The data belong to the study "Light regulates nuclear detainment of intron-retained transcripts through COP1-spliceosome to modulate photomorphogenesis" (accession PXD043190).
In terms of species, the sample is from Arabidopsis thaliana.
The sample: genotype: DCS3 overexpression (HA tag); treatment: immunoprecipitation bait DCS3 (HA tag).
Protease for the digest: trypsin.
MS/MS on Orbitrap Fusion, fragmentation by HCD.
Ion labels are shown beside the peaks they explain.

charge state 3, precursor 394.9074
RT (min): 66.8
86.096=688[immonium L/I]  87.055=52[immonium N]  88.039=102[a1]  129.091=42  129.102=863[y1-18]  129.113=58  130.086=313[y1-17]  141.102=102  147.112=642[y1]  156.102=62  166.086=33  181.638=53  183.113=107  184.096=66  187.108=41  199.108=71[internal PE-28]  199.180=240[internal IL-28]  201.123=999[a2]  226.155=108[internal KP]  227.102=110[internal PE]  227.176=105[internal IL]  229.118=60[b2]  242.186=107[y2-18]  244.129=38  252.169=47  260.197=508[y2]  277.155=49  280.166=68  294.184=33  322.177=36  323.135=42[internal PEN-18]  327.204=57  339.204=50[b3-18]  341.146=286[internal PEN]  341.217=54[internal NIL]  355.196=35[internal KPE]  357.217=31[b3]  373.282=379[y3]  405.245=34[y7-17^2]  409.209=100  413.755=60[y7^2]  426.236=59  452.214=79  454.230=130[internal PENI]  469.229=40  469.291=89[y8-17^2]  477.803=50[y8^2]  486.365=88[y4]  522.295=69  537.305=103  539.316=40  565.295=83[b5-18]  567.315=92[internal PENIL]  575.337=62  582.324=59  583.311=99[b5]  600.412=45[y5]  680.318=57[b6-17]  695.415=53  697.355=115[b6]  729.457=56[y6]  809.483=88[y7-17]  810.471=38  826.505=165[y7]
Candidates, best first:
1. DLKPENILLK 0.80
2. DLKPENILIK 0.15
Mass alone cannot separate the I and L versions.